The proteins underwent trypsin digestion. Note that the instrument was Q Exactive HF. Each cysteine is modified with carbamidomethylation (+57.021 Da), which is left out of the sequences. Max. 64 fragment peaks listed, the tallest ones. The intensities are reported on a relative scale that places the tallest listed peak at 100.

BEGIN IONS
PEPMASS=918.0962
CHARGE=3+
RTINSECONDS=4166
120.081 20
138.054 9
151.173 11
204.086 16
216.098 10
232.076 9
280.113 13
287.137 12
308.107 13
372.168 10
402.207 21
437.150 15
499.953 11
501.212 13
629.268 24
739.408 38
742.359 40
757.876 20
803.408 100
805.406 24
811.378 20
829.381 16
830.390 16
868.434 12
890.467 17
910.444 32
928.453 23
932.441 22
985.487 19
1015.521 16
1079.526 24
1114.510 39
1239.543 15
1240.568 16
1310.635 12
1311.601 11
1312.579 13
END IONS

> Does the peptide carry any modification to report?
Yes, this peptide has oxidation on M22.

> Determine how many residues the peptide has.
It contains 24 residues.

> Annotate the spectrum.
y7: 803.41
y7^2: 402.21
y8: 932.44
y9: 1079.53
y10: 1239.54
b3: 372.17
b4: 501.21
b5: 629.27
b6: 742.36
b7: 829.38
b8: 928.45
b9: 985.49
b10: 1114.51
y7-CH4SO: 739.41
y9-CH4SO: 1015.52
b7-H2O: 811.38
b8-H2O: 910.44
b12-H2O: 1310.64
b12-NH3: 1311.60
internal-TN: 216.10
internal-AC: 232.08
internal-CF-CO: 280.11
internal-TNA: 287.14
internal-CF: 308.11
internal-CFE: 437.15
imm(F): 120.08
b7 iso1: 830.39

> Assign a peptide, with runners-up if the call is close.
AYHEQISVGEITNACFEPANQM(ox)VK
Confidence: near certain, 99%
Other contenders: none close

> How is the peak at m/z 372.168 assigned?
m/z 372.168 is identified as b3, representing the first 3 residues (AYH), charge 1+.